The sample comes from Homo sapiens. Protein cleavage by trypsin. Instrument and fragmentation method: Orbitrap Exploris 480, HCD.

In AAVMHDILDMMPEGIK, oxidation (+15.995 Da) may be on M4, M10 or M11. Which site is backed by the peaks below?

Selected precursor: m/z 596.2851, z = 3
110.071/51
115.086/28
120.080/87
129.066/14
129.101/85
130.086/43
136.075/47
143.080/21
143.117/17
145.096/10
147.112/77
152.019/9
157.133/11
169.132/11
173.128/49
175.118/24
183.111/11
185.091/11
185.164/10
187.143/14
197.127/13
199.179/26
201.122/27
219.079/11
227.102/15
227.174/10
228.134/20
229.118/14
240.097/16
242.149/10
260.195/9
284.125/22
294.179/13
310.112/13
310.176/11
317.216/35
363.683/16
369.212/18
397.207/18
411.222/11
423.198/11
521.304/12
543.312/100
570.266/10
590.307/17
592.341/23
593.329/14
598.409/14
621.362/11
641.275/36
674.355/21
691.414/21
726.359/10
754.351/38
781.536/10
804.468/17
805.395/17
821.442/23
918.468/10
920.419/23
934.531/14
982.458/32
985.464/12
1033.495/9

The peptide is AAVM[+15.9949]HDILDMMPEGIK; the site is M4. Checked against b6 at 641.275, b7 at 754.351 and b9 at 982.458: M4 fits, no fit for M10. For b6 at 641.275, b7 at 754.351 and b9 at 982.458, M4 gives a match and placement on M11 gives none.

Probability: 99%
Identified fragments:
- y5, 543.312
- y1-H2O, 129.101
- y1, 147.112
- Imm-H, 110.071
- y1-NH3, 130.086
- b7, 754.351
- b6, 641.275
- y3, 317.216
- b9, 982.458
- a2, 115.086
- y8, 920.419
- PEG internal, 284.125
- b2, 143.080
- y6, 674.355
- PEGI internal, 397.207
- y7, 805.395
- b3, 242.149
- b9-CH4SO, 918.468
- a7, 726.359
- y9, 1033.495
- y2, 260.195